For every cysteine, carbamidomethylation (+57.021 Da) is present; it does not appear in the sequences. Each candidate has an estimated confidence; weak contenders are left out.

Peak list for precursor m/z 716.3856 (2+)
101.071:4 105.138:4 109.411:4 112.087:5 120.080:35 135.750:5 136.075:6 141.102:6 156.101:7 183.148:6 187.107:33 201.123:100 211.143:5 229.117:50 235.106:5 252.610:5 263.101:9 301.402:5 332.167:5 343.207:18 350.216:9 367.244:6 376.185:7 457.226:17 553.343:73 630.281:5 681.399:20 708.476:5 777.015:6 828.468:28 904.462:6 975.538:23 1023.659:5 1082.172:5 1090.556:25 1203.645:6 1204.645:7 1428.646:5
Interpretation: DIIDFFQPLRPA
Conf.: very strong
Calculated monoisotopic mass: 1430.7558 Da
Matched intensity: 84%
Backbone bonds with an ion: 8 of 11
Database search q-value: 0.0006
Protein: BMA-HRPF-1 (Bma-hrpf-1, A0A0K0IW20)
Position in protein: 309-320
Organism: Brugia malayi
Measured neutral mass: 1430.757 Da
Peak assignments:
101.071 → imm. Q
112.087 → imm. R-NH3
120.080 → imm. F
183.148 → internal PL-CO
187.107 → y2
201.123 → a2
211.143 → internal PL
229.117 → b2
235.106 → internal DF-CO
263.101 → internal DF
343.207 → y3
367.244 → internal PLR
376.185 → internal IDF
457.226 → b4
553.343 → y5
681.399 → y6
828.468 → y7
975.538 → y8
1090.556 → y9
1203.645 → y10
1204.645 → y10 isotope

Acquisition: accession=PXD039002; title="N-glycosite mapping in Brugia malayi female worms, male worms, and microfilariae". Sample source (organism): Brugia malayi. Experimental condition: material: whole worms; time: adult female; treatment: PNGase F deglycosylation in 18O water; extract: total tryptic peptides (no enrichment). The protein sample was treated with trypsin for digestion. These are HCD spectra acquired on Q Exactive.